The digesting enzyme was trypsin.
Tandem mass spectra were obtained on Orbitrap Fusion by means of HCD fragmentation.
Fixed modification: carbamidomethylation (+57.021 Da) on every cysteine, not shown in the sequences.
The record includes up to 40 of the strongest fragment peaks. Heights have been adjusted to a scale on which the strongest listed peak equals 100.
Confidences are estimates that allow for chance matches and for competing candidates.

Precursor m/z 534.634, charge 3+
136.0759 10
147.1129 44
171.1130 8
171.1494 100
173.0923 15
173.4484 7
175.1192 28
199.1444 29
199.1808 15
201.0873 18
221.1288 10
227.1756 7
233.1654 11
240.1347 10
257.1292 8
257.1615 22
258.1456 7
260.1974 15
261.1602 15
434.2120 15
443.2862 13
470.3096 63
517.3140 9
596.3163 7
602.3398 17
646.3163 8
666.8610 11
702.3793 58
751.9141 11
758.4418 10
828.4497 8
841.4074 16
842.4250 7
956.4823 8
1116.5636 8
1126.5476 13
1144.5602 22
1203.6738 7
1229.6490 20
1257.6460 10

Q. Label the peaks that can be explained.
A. {"147.11": "y1+", "260.20": "y2+", "758.44": "y7+", "1203.67": "y11+", "602.34": "y11++", "666.86": "y12++", "702.38": "y13++", "751.91": "y14++", "199.14": "b2+", "171.15": "a2+", "171.11": "int VA", "173.09": "int AE-CO", "201.09": "int AE"}

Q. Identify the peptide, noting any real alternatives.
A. VVAETSTRPVNTSIK
Confidence in the match: very high, 99%
Other contenders: -

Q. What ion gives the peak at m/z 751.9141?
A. Identity of m/z 751.9141: y14++ - the last 14 residues (VAETSTRPVNTSIK), charge 2+.